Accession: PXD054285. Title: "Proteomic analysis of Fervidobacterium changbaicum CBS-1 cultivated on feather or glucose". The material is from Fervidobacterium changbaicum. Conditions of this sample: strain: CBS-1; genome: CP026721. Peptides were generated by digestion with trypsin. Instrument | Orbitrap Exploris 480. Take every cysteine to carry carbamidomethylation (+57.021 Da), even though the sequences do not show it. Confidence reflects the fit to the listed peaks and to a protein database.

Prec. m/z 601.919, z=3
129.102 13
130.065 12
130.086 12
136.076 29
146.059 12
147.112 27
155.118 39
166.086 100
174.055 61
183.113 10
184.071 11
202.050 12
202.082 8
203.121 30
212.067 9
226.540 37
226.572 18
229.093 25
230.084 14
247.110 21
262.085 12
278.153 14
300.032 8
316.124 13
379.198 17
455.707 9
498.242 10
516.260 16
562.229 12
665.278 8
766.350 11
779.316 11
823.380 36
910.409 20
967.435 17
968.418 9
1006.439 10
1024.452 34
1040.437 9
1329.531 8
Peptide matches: {"VM[Oxidation]NNSW[Dioxidation]GGSGYSHTMK": 0.90}
Monoisotopic mass: 1802.7352 Da
Precursor neutral mass: 1802.735 Da
Order not fixed by the main ion series: V1-M2, Y11-S12
Assignments:
| m/z | ion |
|---|---|
| 147.112 | y1 +K |
| 278.153 | y2 +M |
| 379.198 | y3 +T |
| 516.260 | y4 +H |
| 766.350 | y6 +YS |
| 823.380 | y7 +G |
| 910.409 | y8 +S |
| 455.707 | y8++ |
| 967.435 | y9 +G |
| 1024.452 | y10 +G |
| 665.278 | y12++ +SW[Dioxidation] |
| 779.316 | y14++ +NN |
| 247.110 | b2 +VM[Oxidation] |
| 562.229 | b5 +NNS |
| 129.102 | y1-H2O |
| 130.086 | y1-NH3 |
| 498.242 | y4-H2O |
| 1006.439 | y10-H2O |
| 183.113 | b2-CH4SO |
| 184.071 | int. NS-H2O |
| 202.082 | int. NS |
| 229.093 | int. NN |
| 262.085 | int. M[Oxidation]N |
| 316.124 | int. NNS |
| 136.076 | immonium Y |